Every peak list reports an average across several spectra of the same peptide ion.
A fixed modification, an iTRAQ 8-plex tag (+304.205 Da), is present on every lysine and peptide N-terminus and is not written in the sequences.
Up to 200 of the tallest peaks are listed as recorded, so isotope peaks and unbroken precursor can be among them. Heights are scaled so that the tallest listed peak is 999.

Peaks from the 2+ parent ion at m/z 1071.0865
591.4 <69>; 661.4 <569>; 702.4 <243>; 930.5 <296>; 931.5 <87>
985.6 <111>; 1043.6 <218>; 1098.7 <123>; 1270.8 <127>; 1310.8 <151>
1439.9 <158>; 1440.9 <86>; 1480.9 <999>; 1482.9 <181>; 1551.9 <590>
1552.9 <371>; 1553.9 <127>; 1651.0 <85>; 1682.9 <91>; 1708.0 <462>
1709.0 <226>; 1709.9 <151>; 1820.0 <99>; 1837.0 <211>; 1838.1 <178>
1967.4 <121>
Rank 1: EGVAPINLIVENEFHR (99%)
PTMs: only the fixed ones; Explained intensity: 81%; Bond coverage: 11 of 15; Protein: Branched-chain-amino-acid aminotransferase 3, chloroplastic (BCAT3, Q9M401); Residues whose order the peaks leave open: P5-I6, N12-E13, F14-R16
Peaks accounted for: 661.4 = b(4)+; 702.4 = y(5)+; 930.5 = y(7)+; 931.5 = y(7)+ M+1; 985.6 = b(7)+; 1043.6 = y(8)+; 1098.7 = b(8)+; 1270.8 = y(10)+; 1310.8 = b(10)+; 1439.9 = b(11)+; 1440.9 = b(11)+ M+1; 1480.9 = y(12)+; 1551.9 = y(13)+; 1552.9 = y(13)+ M+1; 1651.0 = y(14)+; 1682.9 = b(13)+; 1708.0 = y(15)+; 1709.0 = y(15)+ M+1

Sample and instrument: Material from Arabidopsis thaliana was analysed. Fragmentation used: CID. Fragment tolerance: 0.5 m/z.